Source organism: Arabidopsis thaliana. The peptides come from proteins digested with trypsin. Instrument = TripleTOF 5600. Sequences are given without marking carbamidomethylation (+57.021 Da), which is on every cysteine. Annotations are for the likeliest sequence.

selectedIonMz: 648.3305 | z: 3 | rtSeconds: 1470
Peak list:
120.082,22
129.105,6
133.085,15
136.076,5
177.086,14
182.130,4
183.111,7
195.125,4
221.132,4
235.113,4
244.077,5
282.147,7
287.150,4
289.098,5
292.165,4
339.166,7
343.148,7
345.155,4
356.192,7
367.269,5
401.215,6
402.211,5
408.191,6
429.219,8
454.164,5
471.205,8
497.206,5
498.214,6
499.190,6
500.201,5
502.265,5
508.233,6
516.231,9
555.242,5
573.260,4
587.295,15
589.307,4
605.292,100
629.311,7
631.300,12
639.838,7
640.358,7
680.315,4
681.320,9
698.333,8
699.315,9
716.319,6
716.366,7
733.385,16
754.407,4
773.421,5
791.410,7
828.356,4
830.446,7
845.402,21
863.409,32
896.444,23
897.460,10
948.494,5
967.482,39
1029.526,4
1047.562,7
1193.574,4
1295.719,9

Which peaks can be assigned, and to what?
m/z 177.086: y2
m/z 508.233: y5
m/z 605.292: y6
m/z 733.385: y7
m/z 896.444: y8
m/z 967.482: y9
m/z 356.192: b3
m/z 516.231: b4
m/z 629.311: b5
m/z 863.409: b7
m/z 716.366: y7-17
m/z 339.166: b3-17
m/z 498.214: b4-18
m/z 499.190: b4-17
m/z 698.333: b6-18
m/z 699.315: b6-17
m/z 845.402: b7-18
m/z 1029.526: b9-18
m/z 1193.574: b10-17
m/z 289.098: int. QC
m/z 292.165: int. YK
m/z 120.082: F immonium
m/z 136.076: Y immonium

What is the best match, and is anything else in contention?
- QVQCISFIAYKPPSFTG, probability 99%

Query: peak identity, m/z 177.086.
m/z 177.086 is assigned as y2, that is, the last 2 residues (TG), charge 1+.

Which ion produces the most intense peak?
m/z 605.292 = y6; the last 6 residues (PPSFTG), charge 1+.

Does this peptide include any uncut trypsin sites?
None were missed.